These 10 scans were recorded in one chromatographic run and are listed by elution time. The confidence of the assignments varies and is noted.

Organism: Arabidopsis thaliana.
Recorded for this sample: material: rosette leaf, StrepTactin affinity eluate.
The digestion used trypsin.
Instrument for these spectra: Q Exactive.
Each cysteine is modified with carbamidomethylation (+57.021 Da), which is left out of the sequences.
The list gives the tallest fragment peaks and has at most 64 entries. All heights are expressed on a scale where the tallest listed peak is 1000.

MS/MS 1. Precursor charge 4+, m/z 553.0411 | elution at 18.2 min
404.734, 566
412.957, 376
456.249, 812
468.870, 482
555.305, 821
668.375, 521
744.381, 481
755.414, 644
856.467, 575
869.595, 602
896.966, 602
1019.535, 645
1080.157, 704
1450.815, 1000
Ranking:
* AHLPTSVNANGKYTSLVGHSR 90%
Error: -2.1 ppm
Peak identities: y5 at 555.305 | y9 at 1019.535 | y7 at 755.414 | b18-H2O^2 at 896.966 | y8 at 856.467 | y6 at 668.375

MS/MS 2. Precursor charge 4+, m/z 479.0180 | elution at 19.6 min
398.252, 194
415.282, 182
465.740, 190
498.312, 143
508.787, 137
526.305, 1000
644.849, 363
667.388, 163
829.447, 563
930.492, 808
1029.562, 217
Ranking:
* IRQQVSTAVTYDKYLK 90%
Error: +0.6 ppm; Protein: Fe-S cluster assembly factor HCF101, chloroplastic (HCF101, Q6STH5)
Peak identities: b4 at 526.305 | y7 at 930.492 | y6 at 829.447 | y11^2 at 644.849 | y8 at 1029.562 | b3 at 398.252 | a4 at 498.312

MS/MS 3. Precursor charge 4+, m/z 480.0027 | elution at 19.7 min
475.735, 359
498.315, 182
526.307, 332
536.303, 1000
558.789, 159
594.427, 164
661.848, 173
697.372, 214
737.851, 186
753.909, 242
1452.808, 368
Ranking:
* HCLLANHGVNIEDLRR 90%
Error: +0.9 ppm
Peak identities: y9^2 at 536.303 | y13^2 at 753.909 | y12^2 at 697.372 | y11^2 at 661.848

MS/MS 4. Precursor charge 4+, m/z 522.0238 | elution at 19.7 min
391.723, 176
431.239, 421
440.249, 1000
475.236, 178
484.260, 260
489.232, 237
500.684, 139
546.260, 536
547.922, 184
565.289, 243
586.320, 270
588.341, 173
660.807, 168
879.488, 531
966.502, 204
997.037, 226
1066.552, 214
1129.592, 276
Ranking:
* NDVVSKDVVYSPGHNLSVR 90%
Error: +0.5 ppm
Peak identities: y8^2 at 440.249 | y8 at 879.488 | y8-H2O^2 at 431.239 | y10 at 1129.592 | y16^3 at 586.320 | y10^2 at 565.289 | y9 at 966.502 | y7^2 at 391.723 | y5 at 588.341

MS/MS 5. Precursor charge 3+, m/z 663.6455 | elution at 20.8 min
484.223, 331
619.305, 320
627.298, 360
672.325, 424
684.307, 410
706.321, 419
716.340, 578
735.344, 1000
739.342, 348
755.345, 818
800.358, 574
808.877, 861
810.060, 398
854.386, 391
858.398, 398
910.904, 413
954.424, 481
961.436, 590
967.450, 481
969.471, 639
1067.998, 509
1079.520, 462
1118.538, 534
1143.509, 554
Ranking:
* CIVFGNSNQTIEAAHDGR 90%
Error: -1.2 ppm
Peak identities: y14^2 at 735.344 | y15^2 at 808.877 | y7 at 755.345 | y9 at 969.471 | y15-NH3^2 at 800.358 | y10-H2O at 1079.520 | y16^2 at 858.398 | y4 at 484.223

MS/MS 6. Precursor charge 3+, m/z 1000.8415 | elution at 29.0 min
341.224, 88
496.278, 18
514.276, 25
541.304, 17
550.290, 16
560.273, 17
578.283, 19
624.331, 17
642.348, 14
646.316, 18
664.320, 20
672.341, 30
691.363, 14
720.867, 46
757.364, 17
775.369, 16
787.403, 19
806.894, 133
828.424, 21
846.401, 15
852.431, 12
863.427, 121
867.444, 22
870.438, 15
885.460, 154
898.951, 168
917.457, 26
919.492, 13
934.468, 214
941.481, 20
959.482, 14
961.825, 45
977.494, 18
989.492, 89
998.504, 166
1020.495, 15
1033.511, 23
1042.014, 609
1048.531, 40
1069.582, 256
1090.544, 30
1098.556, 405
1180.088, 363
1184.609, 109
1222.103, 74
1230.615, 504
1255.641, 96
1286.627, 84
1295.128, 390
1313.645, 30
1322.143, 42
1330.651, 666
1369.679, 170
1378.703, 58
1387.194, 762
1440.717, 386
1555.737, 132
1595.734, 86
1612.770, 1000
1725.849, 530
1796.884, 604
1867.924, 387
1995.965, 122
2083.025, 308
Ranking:
* VQLAETYLSQAALGDANADAIGRGTFYGK 99%
Error: +1.3 ppm
Peak identities: y16 at 1612.770 | y27^2 at 1387.194 | y26^2 at 1330.651 | y21^2 at 1042.014 | y18 at 1796.884 | y17 at 1725.849 | y24^2 at 1230.615 | y22^2 at 1098.556 | y25^2 at 1295.128 | y19 at 1867.924 | y14 at 1440.717 | y23^2 at 1180.088 | y21 at 2083.025 | y10 at 1069.582 | y19^2 at 934.468 | y13 at 1369.679 | y18^2 at 898.951 | y20^2 at 998.504 | y8 at 885.460 | y16^2 at 806.894 | y15 at 1555.737 | y20 at 1995.965 | y17^2 at 863.427 | y11 at 1184.609 | y12 at 1255.641 | y20-H2O^2 at 989.492 | b3 at 341.224 | y16-NH3 at 1595.734 | y25-NH3^2 at 1286.627 | y24-NH3^2 at 1222.103 | y27-NH3^2 at 1378.703 | y14^2 at 720.867 | y26-NH3^2 at 1322.143 | y6 at 672.341 | y4 at 514.276 | y21-NH3^2 at 1033.511 | y8-H2O at 867.444 | y7 at 828.424 | b7-H2O at 787.403 | b5 at 541.304 | b6-H2O at 624.331 | b6 at 642.348

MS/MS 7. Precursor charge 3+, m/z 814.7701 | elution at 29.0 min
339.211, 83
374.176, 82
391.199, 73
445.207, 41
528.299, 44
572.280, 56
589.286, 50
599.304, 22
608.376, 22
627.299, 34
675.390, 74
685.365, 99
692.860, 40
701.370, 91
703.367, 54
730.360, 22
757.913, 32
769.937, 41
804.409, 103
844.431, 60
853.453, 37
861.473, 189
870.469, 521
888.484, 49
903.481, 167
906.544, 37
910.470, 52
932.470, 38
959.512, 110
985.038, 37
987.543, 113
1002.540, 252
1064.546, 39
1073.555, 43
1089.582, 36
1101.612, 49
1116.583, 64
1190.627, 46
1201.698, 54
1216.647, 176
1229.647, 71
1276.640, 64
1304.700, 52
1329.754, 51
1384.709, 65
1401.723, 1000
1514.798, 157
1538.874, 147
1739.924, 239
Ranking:
* QYVAQIPQLPNTEVWFQRPK 90%
Error: +1.2 ppm
Peak identities: y11 at 1401.723 | y14^2 at 870.469 | y14 at 1739.924 | y6 at 861.473 | y12 at 1514.798 | b6-H2O at 685.365 | y11^2 at 701.370 | b3-NH3 at 374.176 | y5 at 675.390 | b3 at 391.199 | y11-NH3 at 1384.709 | y6-NH3 at 844.431 | b5-H2O at 572.280 | b6 at 703.367 | b8-H2O at 910.470 | y10 at 1304.700 | y9 at 1190.627 | b4-NH3 at 445.207 | y11-NH3^2 at 692.860 | y8 at 1089.582 | y12^2 at 757.913

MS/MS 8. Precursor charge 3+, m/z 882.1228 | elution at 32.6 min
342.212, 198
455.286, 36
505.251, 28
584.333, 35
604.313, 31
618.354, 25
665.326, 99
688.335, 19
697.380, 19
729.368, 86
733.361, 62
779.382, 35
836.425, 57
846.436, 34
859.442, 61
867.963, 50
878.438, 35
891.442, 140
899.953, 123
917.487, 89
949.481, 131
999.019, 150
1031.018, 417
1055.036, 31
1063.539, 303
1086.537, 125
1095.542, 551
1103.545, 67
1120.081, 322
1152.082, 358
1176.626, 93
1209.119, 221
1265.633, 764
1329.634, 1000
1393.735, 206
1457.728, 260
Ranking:
* DILLEYVQNVKPEFMEM(ox)FVKR 50%
* DILLEYVQNVKPEFM(ox)EMFVKR 40%
These differ only in where the modification sits.
Peak identities (best match): y10 at 1329.634 | y10-CH4SO at 1265.633 | y17^2 at 1095.542 | y16^2 at 1031.018 | y18^2 at 1152.082 | y18-CH4SO^2 at 1120.081 | y17-CH4SO^2 at 1063.539 | y11 at 1457.728 | y11-CH4SO at 1393.735 | int. NVK at 342.212 | y16-CH4SO^2 at 999.019 | y14-NH3^2 at 891.442 | y15^2 at 949.481 | y17-H2O^2 at 1086.537 | y14^2 at 899.953 | y10^2 at 665.326 | y15-CH4SO^2 at 917.487 | y11^2 at 729.368 | y8 at 1103.545 | b4 at 455.286 | b5 at 584.333

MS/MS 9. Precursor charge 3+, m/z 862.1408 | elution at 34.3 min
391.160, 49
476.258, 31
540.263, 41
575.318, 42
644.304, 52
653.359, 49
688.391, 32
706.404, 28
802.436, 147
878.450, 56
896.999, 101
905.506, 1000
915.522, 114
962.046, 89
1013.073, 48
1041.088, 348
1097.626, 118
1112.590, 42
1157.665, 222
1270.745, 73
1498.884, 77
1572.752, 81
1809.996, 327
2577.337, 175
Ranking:
* FGGELGTIPVDDLINKINIAVETR 90%
Error: +3.8 ppm; Protein: Threonine--tRNA ligase, chloroplastic/mitochondrial 2 (EMB2761, F4IFC5)
Peak identities: y16^2 at 905.506 | y16 at 1809.996 | y10 at 1157.665 | y7 at 802.436 | y20^2 at 1097.626 | y8 at 915.522 | y16-NH3^2 at 896.999 | y17^2 at 962.046 | y11 at 1270.745 | b7-H2O at 644.304 | b4 at 391.160 | y5 at 575.318 | int. PVDDL at 540.263 | y6 at 688.391

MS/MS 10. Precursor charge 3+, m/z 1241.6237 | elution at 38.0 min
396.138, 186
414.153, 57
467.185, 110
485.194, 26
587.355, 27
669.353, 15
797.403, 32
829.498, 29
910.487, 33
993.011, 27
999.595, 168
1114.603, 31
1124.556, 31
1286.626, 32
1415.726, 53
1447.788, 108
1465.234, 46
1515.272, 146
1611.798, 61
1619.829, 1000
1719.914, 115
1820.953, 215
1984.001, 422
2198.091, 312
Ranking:
* (pyro)-QSQSAPLTVEEQIMTIYTGTNGYLDGLEIGQVRK 90%
Error: -0.4 ppm; Protein: ATP synthase subunit alpha, chloroplastic (atpA, P56757)
Peak identities: y29^2 at 1619.829 | y18 at 1984.001 | y17 at 1820.953 | y9 at 999.595 | y16 at 1719.914 | b5-H2O at 467.185 | y13 at 1447.788 | y10 at 1114.603 | y7 at 829.498 | y5 at 587.355 | b5 at 485.194